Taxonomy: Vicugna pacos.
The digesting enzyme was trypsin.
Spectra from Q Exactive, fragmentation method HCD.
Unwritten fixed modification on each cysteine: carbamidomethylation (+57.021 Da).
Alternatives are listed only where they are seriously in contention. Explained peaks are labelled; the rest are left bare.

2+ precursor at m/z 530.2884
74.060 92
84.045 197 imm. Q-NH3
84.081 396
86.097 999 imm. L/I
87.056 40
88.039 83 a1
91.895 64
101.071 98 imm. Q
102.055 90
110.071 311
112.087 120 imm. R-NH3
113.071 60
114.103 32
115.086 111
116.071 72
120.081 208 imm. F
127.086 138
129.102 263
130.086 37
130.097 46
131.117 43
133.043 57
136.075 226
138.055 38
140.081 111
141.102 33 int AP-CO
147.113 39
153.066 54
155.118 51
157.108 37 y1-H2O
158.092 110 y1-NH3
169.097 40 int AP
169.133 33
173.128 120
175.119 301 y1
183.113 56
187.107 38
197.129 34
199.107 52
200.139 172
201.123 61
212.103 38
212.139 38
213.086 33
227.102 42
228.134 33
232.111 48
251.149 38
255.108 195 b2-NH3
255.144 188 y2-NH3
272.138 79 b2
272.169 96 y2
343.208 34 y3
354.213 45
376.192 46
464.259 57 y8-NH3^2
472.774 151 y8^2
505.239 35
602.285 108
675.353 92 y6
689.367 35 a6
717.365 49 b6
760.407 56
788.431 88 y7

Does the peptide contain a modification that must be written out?
None.

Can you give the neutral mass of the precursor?
1058.562 Da = 2 × (m/z − 1.00728).

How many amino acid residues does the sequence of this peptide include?
Its length is 9 residues.

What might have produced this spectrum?
DRLGFQAPR - 99%

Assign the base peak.
mz=86.097; ion=imm. L/I; description=the immonium ion of leucine or isoleucine

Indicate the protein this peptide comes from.
Carboxypeptidase N subunit 2 (CPN2, A0ABM5DDR9), residues 450 to 458.

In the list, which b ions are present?
b2 and b6.